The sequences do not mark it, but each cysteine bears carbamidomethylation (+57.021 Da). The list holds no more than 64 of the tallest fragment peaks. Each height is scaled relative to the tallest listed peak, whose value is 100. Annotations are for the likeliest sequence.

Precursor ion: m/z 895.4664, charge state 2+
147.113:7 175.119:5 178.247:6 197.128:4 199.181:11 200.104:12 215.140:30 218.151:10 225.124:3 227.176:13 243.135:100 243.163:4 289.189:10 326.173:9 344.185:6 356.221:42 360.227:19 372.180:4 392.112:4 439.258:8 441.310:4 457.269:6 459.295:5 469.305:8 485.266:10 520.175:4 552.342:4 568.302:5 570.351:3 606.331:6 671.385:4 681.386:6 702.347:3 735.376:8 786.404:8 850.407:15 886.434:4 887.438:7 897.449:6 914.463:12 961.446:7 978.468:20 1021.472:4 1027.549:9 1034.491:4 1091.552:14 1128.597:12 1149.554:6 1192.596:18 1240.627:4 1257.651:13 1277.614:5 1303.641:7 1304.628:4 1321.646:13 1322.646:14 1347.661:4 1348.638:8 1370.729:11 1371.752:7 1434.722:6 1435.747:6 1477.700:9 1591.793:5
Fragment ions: 147.113: y1 | 199.181: int(IL-28) | 215.140: a2 | 218.151: y2 | 225.124: b2-18 | 227.176: int(IL) | 243.135: b2 | 289.189: y3 | 326.173: int(LET-18) | 344.185: int(LET) | 356.221: b3 | 360.227: y4 | 392.112: int(DEM(ox)) | 441.310: a4 | 457.269: int(ILET) | 459.295: y5 | 469.305: b4 | 485.266: int(EILE) | 520.175: int(QDEM(ox)) | 606.331: y6 | 681.386: b6-18 | 735.376: y7 | 786.404: y8-64 | 850.407: y8 | 914.463: y9-64 | 961.446: y9-17 | 978.468: y9 | 1027.549: y10-64 | 1091.552: y10 | 1128.597: y11-64 | 1192.596: y11 | 1303.641: y12-18 | 1321.646: y12 | 1322.646: y12 isotope | 1370.729: y13-64 | 1434.722: y13
Suggested sequence: LEILETLQDEM(ox)VAAAK 99%
Formula: C77H132N18O28S | Calculated mass: 1788.9179 Da | Precursor error: +0.2 ppm | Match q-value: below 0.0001 | Protein match: Cytochrome c oxidase subunit 4 (CELE_F36A2.7, P90860) | Residues: 147-162 | Organism: Caenorhabditis elegans | Neutral mass: 1788.918 Da

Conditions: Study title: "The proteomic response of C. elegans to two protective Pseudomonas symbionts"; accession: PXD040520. The sample originates from Caenorhabditis elegans. Proteins were proteolysed with trypsin. MS2 spectra: HCD, acquired on Orbitrap Fusion Lumos.